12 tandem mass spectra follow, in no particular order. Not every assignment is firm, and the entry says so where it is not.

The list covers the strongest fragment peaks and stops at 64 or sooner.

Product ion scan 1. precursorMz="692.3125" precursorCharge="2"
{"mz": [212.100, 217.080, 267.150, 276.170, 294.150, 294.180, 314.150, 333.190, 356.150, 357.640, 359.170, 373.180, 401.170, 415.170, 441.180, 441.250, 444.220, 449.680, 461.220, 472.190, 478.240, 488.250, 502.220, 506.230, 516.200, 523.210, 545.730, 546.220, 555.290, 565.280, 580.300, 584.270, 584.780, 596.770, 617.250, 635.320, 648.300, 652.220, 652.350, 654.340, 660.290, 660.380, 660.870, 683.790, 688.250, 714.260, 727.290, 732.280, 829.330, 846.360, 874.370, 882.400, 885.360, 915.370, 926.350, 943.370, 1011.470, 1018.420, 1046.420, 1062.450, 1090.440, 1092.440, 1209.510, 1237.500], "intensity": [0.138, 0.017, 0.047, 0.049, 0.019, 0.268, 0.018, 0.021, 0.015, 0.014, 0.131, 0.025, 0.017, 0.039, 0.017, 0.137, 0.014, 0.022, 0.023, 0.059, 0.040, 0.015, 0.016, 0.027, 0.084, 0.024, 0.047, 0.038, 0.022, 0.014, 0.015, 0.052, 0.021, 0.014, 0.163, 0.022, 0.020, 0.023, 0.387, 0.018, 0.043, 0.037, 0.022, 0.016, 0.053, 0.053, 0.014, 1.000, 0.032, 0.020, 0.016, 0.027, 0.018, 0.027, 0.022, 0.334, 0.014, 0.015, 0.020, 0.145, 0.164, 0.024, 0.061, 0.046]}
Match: TDREDDPNFFK
Probability correct: 99%
Elemental formula: C60H86N16O22 | Share of listed intensity explained: 83%
Fragment annotation: 732.28 (b_6); 652.35 (y_5); 943.37 (b_8); 294.18 (y_2); 1090.44 (b_9); 617.25 (b_5); 1062.45 (a_9); 212.10 (PN internal); 441.25 (y_3); 359.17 (PNF internal); 516.20 (DRED internal); 1209.51 (a_10); 472.19 (b_8++); 714.26 (b_6-H2O); 584.27 (y_9++); 276.17 (y_2-H2O); 545.73 (b_9++); 1237.50 (b_10); 415.17 (b_7++); 829.33 (b_7); 882.40 (y_7); 506.23 (y_8++); 373.18 (b_3); 635.32 (y_5-NH3); 555.29 (y_4); 926.35 (b_8-NH3); 217.08 (b_2); 683.79 (parent-NH3++); 502.22 (b_4); 356.15 (b_3-NH3); 357.64 (b_6-H2O++)

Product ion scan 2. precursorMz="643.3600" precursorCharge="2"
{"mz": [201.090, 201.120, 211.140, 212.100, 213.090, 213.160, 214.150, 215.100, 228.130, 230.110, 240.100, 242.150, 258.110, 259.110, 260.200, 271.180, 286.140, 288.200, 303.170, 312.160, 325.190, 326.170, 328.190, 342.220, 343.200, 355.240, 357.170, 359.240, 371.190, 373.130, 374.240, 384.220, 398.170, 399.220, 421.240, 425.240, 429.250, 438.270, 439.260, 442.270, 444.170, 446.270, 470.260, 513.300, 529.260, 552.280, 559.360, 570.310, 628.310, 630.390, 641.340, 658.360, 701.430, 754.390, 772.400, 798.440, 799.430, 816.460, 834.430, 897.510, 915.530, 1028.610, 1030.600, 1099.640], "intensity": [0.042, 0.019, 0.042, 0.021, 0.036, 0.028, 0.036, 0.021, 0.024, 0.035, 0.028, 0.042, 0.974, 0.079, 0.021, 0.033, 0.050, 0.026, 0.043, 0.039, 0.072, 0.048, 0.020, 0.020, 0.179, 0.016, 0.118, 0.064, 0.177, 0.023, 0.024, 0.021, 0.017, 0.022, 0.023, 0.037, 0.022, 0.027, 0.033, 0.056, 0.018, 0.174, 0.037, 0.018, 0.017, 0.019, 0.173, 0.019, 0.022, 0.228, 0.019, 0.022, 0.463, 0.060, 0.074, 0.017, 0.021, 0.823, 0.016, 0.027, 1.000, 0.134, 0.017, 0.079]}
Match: GEAIVDAALSALR
Probability correct: 99%
Elemental formula: C55H96N16O19 | Share of listed intensity explained: 78%
Fragment annotation: 915.53 (y_9); 258.11 (b_3); 816.46 (y_8); 701.43 (y_7); 630.39 (y_6); 343.20 (a_4); 371.19 (b_4); 446.27 (y_4); 559.36 (y_5); 1028.61 (y_10); 1099.64 (y_11); 359.24 (y_3); 286.14 (VDA internal); 470.26 (b_5); 230.11 (a_3); 271.18 (y_2-NH3); 240.10 (b_3-H2O); 213.16 (IV internal); 897.51 (y_9-H2O); 288.20 (y_2); 429.25 (y_4-NH3); 799.43 (y_8-NH3); 342.22 (y_3-NH3); 798.44 (y_8-H2O)

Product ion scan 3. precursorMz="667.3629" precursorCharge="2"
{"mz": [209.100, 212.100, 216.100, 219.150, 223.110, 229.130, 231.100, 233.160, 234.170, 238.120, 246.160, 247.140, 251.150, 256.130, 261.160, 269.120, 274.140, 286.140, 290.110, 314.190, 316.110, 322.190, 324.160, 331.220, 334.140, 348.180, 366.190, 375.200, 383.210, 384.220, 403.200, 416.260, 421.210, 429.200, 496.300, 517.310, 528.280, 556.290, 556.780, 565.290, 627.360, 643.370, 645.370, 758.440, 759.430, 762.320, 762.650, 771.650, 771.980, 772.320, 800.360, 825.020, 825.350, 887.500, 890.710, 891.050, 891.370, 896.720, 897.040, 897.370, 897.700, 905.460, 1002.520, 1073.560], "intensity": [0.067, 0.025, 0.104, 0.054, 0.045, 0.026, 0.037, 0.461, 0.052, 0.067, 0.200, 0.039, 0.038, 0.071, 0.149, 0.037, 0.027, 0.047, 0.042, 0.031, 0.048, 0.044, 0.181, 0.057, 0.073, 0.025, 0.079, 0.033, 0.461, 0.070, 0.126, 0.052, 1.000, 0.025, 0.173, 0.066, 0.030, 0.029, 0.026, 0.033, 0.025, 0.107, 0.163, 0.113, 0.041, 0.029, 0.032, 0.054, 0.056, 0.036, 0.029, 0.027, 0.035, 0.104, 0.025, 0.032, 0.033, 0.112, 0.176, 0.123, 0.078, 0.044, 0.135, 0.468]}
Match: FIADEIQTGLAR
Probability correct: 99%
Elemental formula: C59H96N16O19 | Share of listed intensity explained: 25%
Fragment annotation: 1073.56 (y_10); 246.16 (y_2); 645.37 (y_6); 261.16 (b_2); 1002.52 (y_9); 758.44 (y_7); 887.50 (y_8); 517.31 (y_5); 416.26 (y_4); 314.19 (b_3-H2O); 528.28 (y_10-H2O++); 229.13 (y_2-NH3); 429.20 (IADE internal); 627.36 (y_6-H2O)

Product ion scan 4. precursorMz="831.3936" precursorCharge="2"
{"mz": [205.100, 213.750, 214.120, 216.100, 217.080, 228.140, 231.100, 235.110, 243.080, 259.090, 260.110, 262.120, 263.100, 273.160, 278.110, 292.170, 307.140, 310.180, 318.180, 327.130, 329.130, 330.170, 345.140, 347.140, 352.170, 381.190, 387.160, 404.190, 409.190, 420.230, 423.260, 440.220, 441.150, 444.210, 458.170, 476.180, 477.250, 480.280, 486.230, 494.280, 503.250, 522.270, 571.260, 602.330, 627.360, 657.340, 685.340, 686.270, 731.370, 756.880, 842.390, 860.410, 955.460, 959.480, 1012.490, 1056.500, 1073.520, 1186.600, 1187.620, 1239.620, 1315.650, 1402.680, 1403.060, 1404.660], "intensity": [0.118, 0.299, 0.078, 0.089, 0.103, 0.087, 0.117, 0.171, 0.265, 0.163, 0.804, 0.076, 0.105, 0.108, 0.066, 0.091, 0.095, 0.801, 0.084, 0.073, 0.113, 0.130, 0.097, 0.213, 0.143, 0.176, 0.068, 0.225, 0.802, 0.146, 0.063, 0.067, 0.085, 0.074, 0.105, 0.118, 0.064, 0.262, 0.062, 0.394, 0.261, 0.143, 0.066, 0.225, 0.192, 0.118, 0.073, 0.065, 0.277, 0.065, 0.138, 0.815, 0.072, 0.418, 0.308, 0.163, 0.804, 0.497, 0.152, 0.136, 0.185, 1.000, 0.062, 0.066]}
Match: MQSELNVEEVVNDR
Probability correct: 99%
Elemental formula: C67H112N20O27S | Share of listed intensity explained: 55%
Fragment annotation: 1402.68 (y_12); 860.41 (y_7); 260.11 (b_2); 1073.52 (y_9); 1186.60 (y_10); 959.48 (y_8); 731.37 (y_6); 243.08 (b_2-NH3); 503.25 (y_4); 404.19 (y_3); 602.33 (y_5); 347.14 (b_3); 1315.65 (y_11); 1056.50 (y_9-NH3); 842.39 (y_7-H2O); 476.18 (b_4); 329.13 (b_3-H2O); 458.17 (b_4-H2O); 217.08 (SE internal); 345.14 (QSE internal); 216.10 (QS internal); 214.12 (NV internal); 444.21 (SELN internal); 327.13 (QSE-H2O internal); 387.16 (y_3-NH3); 571.26 (b_5-H2O); 756.88 (y_13-H2O++); 686.27 (b_6-NH3); 486.23 (y_4-NH3)

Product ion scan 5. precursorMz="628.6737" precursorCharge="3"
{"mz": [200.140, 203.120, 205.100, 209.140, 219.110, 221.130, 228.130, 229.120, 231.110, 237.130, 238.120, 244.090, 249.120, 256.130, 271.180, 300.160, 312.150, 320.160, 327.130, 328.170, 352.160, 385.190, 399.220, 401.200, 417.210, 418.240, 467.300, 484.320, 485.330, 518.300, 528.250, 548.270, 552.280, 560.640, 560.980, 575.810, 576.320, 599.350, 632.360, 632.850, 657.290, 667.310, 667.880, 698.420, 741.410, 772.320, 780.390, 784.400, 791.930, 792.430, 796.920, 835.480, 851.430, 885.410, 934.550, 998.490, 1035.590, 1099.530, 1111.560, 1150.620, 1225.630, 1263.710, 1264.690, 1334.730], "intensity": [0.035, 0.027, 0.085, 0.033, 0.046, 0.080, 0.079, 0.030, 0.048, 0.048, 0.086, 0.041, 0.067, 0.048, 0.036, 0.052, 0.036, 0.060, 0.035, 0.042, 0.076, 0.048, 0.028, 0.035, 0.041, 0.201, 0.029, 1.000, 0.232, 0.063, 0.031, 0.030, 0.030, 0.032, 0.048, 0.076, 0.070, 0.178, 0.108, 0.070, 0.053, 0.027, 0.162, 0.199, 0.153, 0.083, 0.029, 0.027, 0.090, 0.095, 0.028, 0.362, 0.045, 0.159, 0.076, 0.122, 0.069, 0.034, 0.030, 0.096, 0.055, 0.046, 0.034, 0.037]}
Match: FGPTFALDTVHVDPVIR
Probability correct: 99%
Elemental formula: C88H134N22O24 | Share of listed intensity explained: 65%
Fragment annotation: 484.32 (y_4); 835.48 (y_7); 418.24 (y_7++); 698.42 (y_6); 599.35 (y_5); 667.88 (y_12++); 741.41 (y_13++); 632.36 (y_11++); 1150.62 (y_10); 792.43 (y_14++ isotope); 791.93 (y_14++); 238.12 (GPT-H2O internal); 205.10 (b_2); 352.16 (HVD internal); 575.81 (y_10++); 934.55 (y_8); 1035.59 (y_9); 518.30 (y_9++); 320.16 (TFA internal); 256.13 (GPT internal); 385.19 (b_4-H2O); 1263.71 (y_11); 417.21 (PTFA internal); 1334.73 (y_12); 271.18 (y_2-NH3); 401.20 (ALDT internal); 560.64 (y_15+++); 229.12 (LD internal); 467.30 (y_4-NH3)

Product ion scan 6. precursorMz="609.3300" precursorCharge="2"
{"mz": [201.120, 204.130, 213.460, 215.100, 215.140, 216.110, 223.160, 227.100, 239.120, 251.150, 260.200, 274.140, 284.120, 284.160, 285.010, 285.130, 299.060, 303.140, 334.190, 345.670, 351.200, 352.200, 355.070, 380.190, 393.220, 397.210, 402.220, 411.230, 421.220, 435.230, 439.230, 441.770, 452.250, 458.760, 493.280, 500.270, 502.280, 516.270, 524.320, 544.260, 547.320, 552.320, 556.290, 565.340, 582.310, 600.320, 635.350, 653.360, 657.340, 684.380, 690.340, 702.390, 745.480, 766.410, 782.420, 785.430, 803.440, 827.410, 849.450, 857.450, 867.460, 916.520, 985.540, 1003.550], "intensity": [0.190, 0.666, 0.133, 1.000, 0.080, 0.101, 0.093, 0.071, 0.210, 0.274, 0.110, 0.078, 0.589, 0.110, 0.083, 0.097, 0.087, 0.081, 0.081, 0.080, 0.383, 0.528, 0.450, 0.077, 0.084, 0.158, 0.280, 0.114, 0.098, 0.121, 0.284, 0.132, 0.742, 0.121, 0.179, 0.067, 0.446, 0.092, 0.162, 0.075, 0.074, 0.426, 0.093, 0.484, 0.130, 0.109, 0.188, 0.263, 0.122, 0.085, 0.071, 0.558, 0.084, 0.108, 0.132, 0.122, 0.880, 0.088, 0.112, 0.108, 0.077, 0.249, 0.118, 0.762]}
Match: DVSLTHLTFGK
Probability correct: 99%
Elemental formula: C55H88N14O17 | Share of listed intensity explained: 61%
Fragment annotation: 215.10 (b_2); 803.44 (y_7); 1003.55 (y_9); 452.25 (y_4); 284.12 (b_3-H2O); 702.39 (y_6); 565.34 (y_5); 502.28 (y_9++); 351.20 (y_3); 439.23 (SLTH internal); 402.22 (y_7++); 251.15 (HL internal); 916.52 (y_8); 493.28 (y_9-H2O++); 397.21 (b_4-H2O); 785.43 (y_7-H2O); 458.76 (y_8++); 435.23 (y_4-NH3); 985.54 (y_9-H2O); 849.45 (b_8-H2O); 600.32 (parent-H2O++); 766.41 (b_7); 516.27 (b_5); 684.38 (y_6-H2O); 393.22 (y_7-H2O++); 215.14 (LT internal); 274.14 (a_3); 867.46 (b_8); 547.32 (y_5-H2O)

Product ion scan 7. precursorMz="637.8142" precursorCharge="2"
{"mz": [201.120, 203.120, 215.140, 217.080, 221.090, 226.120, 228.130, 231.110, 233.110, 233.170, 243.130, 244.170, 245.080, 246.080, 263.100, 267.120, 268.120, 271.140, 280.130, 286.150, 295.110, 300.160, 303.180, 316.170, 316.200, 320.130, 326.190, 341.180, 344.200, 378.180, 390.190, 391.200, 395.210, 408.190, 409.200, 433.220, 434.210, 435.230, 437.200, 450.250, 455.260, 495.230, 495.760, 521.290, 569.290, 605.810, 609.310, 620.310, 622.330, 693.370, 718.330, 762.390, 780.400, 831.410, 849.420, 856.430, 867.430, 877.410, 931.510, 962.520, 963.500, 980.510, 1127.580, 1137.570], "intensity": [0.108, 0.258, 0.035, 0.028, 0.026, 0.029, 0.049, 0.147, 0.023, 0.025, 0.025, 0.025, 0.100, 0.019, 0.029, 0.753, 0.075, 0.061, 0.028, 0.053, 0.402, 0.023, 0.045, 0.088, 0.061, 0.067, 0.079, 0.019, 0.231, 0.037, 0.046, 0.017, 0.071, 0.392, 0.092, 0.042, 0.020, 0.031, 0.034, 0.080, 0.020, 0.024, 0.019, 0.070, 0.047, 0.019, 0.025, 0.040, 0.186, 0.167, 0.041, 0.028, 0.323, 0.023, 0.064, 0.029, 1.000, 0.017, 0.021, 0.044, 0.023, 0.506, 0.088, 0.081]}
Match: M[+15.9949]FLSSATAFQR
Probability correct: 99%
Elemental formula: C56H87N15O17S | Share of listed intensity explained: 65%
Fragment annotation: 867.43 (y_8); 267.12 (a_2); 980.51 (y_9); 295.11 (b_2); 408.19 (b_3); 780.40 (y_7); 622.33 (y_5); 693.37 (y_6); 1127.58 (y_10); 450.25 (y_3); 521.29 (y_4); 849.42 (y_8-H2O); 286.15 (y_2-NH3); 390.19 (b_3-H2O); 303.18 (y_2); 962.52 (y_9-H2O); 433.22 (y_3-NH3); 762.39 (y_7-H2O); 495.23 (b_4); 963.50 (y_9-NH3); 605.81 (parent-CH4SO++); 391.20 (ATAF internal)

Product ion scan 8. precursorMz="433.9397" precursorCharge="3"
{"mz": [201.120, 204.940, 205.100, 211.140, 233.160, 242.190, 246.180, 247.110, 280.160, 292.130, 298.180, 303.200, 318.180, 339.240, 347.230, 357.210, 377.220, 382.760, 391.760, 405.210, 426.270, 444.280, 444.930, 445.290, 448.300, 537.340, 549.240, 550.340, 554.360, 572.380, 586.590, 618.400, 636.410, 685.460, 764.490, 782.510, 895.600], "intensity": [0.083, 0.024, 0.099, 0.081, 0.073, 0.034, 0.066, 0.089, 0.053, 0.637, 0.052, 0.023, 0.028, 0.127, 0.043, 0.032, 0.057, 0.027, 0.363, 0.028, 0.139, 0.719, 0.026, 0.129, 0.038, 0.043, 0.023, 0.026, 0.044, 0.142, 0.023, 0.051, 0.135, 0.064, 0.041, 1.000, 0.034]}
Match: LSGFIPLKPTVK
Probability correct: 99%
Elemental formula: C63H106N14O15 | Share of listed intensity explained: 83%
Fragment annotation: 782.51 (y_7); 444.28 (y_4); 292.13 (SGF internal); 391.76 (y_7++); 572.38 (y_5); 426.27 (y_4-H2O); 636.41 (PLKPTV internal); 339.24 (PLK internal); 201.12 (b_2); 246.18 (y_2); 685.46 (y_6); 377.22 (a_4); 554.36 (y_5-H2O); 537.34 (PLKPT internal); 347.23 (y_3); 764.49 (y_7-H2O); 448.30 (y_8++); 895.60 (y_8); 318.18 (GFI internal); 405.21 (b_4); 382.76 (y_7-H2O++); 550.34 (y_10++)

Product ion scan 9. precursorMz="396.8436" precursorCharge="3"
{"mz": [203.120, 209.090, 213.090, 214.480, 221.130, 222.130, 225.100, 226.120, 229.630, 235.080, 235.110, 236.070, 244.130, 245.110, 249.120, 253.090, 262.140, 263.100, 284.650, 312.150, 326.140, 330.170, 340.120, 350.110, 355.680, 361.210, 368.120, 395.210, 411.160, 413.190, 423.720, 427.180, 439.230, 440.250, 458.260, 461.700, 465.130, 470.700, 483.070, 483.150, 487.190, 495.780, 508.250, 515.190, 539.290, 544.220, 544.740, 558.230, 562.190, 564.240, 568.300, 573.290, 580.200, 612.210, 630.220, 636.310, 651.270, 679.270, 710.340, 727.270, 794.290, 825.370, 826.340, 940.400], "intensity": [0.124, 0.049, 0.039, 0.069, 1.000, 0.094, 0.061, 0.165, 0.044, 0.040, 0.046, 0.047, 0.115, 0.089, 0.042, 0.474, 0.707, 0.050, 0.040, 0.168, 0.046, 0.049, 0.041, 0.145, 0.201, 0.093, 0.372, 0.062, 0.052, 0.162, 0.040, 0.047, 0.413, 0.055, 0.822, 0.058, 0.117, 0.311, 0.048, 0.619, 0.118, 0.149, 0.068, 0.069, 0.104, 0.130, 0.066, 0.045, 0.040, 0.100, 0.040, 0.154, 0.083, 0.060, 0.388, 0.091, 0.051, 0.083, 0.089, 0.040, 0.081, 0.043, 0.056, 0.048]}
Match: TFDDHDPVDK
Probability correct: 99%
Elemental formula: C51H73N13O20 | Share of listed intensity explained: 55%
Fragment annotation: 221.13 (a_2); 458.26 (y_4); 262.14 (y_2); 483.15 (DDHD internal); 368.12 (DDH internal); 470.70 (y_8++); 355.68 (y_6++); 413.19 (y_7++); 573.29 (y_5); 244.13 (y_2-H2O); 361.21 (y_3); 245.11 (y_2-NH3); 710.34 (y_6); 515.19 (FDDH internal); 461.70 (y_8-H2O++); 440.25 (y_4-H2O); 263.10 (FD internal); 940.40 (y_8); 427.18 (DPVD internal); 229.63 (y_4++); 825.37 (y_7); 249.12 (b_2)

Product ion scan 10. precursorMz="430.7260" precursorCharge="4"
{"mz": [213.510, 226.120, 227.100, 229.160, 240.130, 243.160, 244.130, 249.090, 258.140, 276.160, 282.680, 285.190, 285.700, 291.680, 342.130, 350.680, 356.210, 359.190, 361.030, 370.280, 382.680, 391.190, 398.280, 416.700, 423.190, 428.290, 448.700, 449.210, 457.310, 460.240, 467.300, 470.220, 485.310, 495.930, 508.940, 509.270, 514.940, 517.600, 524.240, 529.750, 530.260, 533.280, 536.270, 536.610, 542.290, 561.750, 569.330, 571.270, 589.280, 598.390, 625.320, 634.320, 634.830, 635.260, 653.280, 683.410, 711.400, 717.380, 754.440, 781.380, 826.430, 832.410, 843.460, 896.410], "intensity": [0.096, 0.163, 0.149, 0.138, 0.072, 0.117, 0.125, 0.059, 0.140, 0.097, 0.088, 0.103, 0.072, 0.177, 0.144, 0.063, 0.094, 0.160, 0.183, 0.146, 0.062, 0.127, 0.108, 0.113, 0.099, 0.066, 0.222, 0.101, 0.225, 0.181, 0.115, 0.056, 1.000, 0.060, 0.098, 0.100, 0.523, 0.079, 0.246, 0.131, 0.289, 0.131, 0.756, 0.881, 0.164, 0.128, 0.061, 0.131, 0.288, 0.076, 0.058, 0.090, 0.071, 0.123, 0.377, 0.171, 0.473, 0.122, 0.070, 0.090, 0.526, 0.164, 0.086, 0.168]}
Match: LGGK[+42.0470]LSPEDKETM[+15.9949]EK
Probability correct: 80%
Fragment annotation: 536.27 (y_14+++); 653.28 (y_5); 589.28 (y_5-CH4SO); 524.24 (y_4); 448.70 (y_7++); 460.24 (y_4-CH4SO); 896.41 (y_7); 359.19 (y_3-CH4SO); 370.28 (a_4); 342.13 (PED internal); 258.14 (y_2-H2O); 529.75 (y_9-CH4SO++); 561.75 (y_9++); 391.19 (y_6++); 635.26 (y_5-H2O); 717.38 (y_6-CH4SO); 398.28 (b_4); 285.19 (GGK[+42.0470] internal); 423.19 (y_3); 276.16 (y_2); 781.38 (y_6); 598.39 (b_6); 382.68 (y_6-NH3++); 470.22 (PEDK internal)

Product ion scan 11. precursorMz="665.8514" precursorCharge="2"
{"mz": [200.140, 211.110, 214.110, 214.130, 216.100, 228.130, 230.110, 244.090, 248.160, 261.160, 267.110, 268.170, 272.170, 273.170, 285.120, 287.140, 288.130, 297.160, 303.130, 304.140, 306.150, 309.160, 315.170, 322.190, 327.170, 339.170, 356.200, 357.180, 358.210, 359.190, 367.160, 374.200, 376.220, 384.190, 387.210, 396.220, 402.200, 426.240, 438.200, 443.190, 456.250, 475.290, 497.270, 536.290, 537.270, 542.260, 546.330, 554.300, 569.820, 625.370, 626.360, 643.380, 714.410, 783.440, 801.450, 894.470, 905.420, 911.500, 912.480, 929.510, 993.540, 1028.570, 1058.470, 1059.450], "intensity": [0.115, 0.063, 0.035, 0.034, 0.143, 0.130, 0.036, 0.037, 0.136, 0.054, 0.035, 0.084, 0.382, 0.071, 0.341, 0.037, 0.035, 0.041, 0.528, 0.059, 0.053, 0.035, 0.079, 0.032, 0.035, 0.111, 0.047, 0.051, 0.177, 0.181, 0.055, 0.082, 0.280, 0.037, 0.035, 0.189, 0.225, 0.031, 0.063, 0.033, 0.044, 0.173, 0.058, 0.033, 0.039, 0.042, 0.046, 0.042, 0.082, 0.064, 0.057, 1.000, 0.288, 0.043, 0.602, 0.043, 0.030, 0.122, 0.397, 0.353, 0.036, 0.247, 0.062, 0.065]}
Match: SSQVQSAPAVQTK
Probability correct: 99%
Elemental formula: C55H95N17O21 | Share of listed intensity explained: 70%
Fragment annotation: 643.38 (y_6); 801.45 (y_8); 303.13 (b_3); 912.48 (y_9-NH3); 929.51 (y_9); 285.12 (b_3-H2O); 714.41 (y_7); 376.22 (y_3); 1028.57 (y_10); 402.20 (b_4); 359.19 (y_3-NH3); 358.21 (y_3-H2O); 475.29 (y_4); 216.10 (SQ internal); 248.16 (y_2); 911.50 (y_9-H2O); 569.82 (y_11-H2O++); 315.17 (SQV internal); 625.37 (y_6-H2O); 497.27 (PAVQT internal); 626.36 (y_6-NH3); 546.33 (y_5); 456.25 (y_9-H2O++); 783.44 (y_8-H2O); 384.19 (b_4-H2O); 327.17 (SAPA internal); 322.19 (y_6++)

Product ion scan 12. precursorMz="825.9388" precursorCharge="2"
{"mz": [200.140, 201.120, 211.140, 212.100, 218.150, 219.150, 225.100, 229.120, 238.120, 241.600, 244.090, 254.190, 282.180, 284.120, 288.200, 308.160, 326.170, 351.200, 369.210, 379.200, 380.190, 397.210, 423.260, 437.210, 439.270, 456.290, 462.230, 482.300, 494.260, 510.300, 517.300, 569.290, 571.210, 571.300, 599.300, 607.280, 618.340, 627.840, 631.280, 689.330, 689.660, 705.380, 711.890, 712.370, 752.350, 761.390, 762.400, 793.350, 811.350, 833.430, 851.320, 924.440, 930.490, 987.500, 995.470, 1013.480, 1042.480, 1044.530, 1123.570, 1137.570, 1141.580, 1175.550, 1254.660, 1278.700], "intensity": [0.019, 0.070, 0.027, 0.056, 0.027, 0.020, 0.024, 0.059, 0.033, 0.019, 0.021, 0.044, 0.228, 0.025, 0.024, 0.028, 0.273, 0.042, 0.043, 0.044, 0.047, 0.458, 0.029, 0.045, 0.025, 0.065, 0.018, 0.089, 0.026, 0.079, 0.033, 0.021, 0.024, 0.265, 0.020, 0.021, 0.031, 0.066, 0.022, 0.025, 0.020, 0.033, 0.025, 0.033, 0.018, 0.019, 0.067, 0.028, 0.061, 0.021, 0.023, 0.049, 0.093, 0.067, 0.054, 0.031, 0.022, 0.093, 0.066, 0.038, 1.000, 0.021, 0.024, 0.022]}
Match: DLPALPGGPAGSTGELAK
Probability correct: 99%
Elemental formula: C72H119N19O25 | Share of listed intensity explained: 75%
Fragment annotation: 1141.58 (y_13); 397.21 (b_4); 326.17 (b_3); 571.30 (y_13++); 282.18 (LPA internal); 930.49 (y_10); 1044.53 (y_12); 482.30 (a_5); 510.30 (b_5); 201.12 (a_2); 987.50 (y_11); 762.40 (y_8); 627.84 (y_14++); 1123.57 (y_13-H2O); 229.12 (b_2); 380.19 (PGGPA internal); 379.20 (b_4-H2O); 517.30 (y_5); 705.38 (y_7); 618.34 (y_6); 308.16 (b_3-H2O); 218.15 (y_2); 494.26 (y_11++); 711.89 (y_16++); 1254.66 (y_14); 833.43 (y_9); 200.14 (y_2-H2O)

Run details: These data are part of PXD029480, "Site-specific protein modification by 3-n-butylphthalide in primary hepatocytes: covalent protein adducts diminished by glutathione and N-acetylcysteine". Sample origin: Rattus norvegicus. Protease used: trypsin. Instrument of acquisition: Q Exactive HF-X.